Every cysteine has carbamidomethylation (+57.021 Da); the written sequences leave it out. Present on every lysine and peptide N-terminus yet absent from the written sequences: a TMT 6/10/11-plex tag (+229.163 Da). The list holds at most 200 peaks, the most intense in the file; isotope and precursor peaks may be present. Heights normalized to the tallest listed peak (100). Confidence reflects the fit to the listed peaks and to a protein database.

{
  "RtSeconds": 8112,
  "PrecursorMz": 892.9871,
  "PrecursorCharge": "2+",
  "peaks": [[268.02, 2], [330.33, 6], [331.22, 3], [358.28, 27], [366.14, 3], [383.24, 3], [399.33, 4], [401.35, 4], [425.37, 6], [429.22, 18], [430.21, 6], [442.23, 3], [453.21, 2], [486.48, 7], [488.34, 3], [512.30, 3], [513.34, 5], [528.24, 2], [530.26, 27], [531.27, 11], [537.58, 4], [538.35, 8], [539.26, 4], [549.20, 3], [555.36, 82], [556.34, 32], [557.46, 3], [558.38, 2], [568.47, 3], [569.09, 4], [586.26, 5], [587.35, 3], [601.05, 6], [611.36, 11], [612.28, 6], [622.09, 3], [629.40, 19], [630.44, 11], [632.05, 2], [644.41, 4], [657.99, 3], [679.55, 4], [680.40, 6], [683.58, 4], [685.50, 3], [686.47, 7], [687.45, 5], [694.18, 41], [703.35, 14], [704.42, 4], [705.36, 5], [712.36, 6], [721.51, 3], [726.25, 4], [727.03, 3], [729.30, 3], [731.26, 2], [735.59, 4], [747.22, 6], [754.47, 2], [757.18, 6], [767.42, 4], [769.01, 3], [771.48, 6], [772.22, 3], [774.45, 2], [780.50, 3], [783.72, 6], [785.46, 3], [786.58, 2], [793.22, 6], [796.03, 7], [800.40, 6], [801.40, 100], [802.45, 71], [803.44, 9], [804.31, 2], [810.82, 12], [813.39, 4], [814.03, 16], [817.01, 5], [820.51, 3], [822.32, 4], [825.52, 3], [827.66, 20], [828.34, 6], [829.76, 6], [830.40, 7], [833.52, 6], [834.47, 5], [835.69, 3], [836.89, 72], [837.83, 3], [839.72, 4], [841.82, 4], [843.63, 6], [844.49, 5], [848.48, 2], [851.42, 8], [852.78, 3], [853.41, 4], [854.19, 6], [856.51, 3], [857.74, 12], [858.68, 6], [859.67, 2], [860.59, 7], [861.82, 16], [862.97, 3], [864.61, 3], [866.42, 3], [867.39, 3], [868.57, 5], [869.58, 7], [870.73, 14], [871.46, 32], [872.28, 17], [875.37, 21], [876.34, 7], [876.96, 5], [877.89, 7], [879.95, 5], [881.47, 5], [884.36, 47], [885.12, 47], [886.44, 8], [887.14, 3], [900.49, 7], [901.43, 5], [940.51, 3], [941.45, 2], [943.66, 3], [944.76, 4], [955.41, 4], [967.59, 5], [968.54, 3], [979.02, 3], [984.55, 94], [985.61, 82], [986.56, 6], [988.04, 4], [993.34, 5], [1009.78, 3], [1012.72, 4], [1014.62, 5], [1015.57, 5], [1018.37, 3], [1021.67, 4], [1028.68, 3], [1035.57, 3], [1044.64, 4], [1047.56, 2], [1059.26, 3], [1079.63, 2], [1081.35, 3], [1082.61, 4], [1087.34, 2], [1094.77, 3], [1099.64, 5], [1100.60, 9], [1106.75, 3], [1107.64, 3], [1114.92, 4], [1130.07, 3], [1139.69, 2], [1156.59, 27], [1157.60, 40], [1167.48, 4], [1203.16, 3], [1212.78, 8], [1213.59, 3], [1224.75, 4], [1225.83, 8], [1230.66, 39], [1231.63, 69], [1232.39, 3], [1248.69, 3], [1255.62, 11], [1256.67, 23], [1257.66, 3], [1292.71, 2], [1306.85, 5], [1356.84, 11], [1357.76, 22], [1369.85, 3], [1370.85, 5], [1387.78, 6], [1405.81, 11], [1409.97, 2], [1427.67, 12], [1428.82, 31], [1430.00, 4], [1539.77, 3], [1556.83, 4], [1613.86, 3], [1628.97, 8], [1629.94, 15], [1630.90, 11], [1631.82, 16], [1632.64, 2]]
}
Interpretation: QATVGDVNTDRPGLL [confident]
Chemical formula: C73[13C]4H130N21[15N]O26 | Monoisotopic mass: 1783.9631 Da | Precursor error: -1.9 ppm | Backbone bonds with an ion: 11 of 14 | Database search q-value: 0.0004 | Neutral mass: 1783.960 Da | Peptide ends: one end was not made by the enzyme | Order not fixed by the main ion series: T9-D10, P12-L14
Marked peaks:
- y4, 399.33
- y5, 555.36
- y7, 771.48
- y9, 984.55
- y10, 1099.64
- y11, 1156.59
- y12, 1255.62
- y13, 1356.84
- y14, 1427.67
- b1, 358.28
- b2, 429.22
- b3, 530.26
- b4, 629.40
- b5, 686.47
- b6, 801.40
- b7, 900.49
- b8, 1014.62
- b10, 1230.66
- b11++, 694.18
- b14++, 827.66
- y5-NH3, 538.35
- b3-H2O, 512.30
- b3-NH3, 513.34
- b4-H2O, 611.36
- a2, 401.35
- precursor-H2O++, 884.36
- b2 M+1, 430.21
- b3 M+1, 531.27
- y5-NH3 M+1, 539.26
- y5 M+1, 556.34
- b7 M+1, 901.43

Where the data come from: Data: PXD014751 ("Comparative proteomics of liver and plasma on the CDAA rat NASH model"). The sample originates from Rattus norvegicus. Sample conditions: strain: Han Wistar (RjHan:WI); time: 12 weeks on diet; diet: CDAA and CSAA animals mixed in one TMT plex. The protein sample was treated with trypsin for digestion. Run on Orbitrap Fusion Lumos, fragmented with CID. Fragment tolerance: 0.5 m/z.